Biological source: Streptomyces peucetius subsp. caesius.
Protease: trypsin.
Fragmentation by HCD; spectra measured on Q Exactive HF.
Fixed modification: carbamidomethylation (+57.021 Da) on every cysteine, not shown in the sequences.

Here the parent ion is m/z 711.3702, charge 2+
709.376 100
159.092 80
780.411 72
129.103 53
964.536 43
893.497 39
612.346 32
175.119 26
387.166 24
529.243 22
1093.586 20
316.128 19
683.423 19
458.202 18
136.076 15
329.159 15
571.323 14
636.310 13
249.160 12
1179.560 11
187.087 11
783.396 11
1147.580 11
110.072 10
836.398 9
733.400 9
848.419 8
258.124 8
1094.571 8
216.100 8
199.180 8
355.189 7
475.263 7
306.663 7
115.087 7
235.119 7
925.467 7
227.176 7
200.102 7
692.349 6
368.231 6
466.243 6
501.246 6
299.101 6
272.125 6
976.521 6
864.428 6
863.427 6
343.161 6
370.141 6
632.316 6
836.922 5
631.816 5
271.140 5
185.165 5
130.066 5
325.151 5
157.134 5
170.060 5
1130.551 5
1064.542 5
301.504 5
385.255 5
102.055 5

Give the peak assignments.
* 102.055 = imm(E)
* 110.072 = imm(H)
* 115.087 = a2
* 159.092 = imm(W)
* 175.119 = y1
* 200.102 = internal-AQ
* 235.119 = internal-PH
* 258.124 = internal-AW
* 316.128 = internal-WE
* 329.159 = b3
* 355.189 = y6++
* 387.166 = internal-AWE
* 458.202 = b4
* 475.263 = y4
* 501.246 = a5
* 529.243 = b5
* 631.816 = y11-NH3++
* 632.316 = y11-NH3++ M+1
* 692.349 = y6-NH3
* 709.376 = y6
* 780.411 = y7
* 893.497 = y8
* 964.536 = y9
* 1093.586 = y10

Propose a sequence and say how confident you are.
AAWEAIAPHAQTR (firm)

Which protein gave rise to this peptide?
Glutamate--tRNA ligase (gltX, A0ABY6IC94), residues 364 to 376.

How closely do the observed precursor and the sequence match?
With a calculated m/z of 711.3678, the error comes to +3.3 ppm.